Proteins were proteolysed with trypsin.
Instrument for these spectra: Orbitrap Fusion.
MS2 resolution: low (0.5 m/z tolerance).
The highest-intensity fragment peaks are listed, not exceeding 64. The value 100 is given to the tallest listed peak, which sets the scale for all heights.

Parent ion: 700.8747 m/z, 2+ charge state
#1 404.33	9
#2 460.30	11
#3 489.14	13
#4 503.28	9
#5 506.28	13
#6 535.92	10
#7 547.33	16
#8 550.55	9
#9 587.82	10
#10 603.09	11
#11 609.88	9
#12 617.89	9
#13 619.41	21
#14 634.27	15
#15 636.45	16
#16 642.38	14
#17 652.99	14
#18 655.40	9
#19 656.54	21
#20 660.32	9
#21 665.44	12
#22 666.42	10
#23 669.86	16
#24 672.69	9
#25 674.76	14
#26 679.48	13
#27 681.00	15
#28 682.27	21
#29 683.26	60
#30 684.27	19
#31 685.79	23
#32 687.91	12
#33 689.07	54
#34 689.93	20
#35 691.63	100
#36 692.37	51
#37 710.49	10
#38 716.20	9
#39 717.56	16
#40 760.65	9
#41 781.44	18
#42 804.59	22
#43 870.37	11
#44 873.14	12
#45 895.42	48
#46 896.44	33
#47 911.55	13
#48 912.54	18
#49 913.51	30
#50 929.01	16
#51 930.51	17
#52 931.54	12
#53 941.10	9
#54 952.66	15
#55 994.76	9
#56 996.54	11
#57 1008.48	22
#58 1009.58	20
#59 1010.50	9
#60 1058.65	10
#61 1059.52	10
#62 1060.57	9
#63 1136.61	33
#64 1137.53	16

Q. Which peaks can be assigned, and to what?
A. 460.30 -> y4; 547.33 -> y5 +S; 710.49 -> y6 +Y; 781.44 -> y7 +A; 895.42 -> y8 +N; 1008.48 -> y9 +L; 1136.61 -> y11 +GA; 619.41 -> y12++ +T; 506.28 -> b5; 691.63 -> parent-H2O++; 896.44 -> y8 13C

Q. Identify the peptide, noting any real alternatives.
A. YTGALNAYSTIVK
P(correct): 0.99
Lower-ranked matches: -

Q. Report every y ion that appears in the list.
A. y4, y5, y6, y7, y8, y9, y11 and y12.

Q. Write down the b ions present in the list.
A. b5.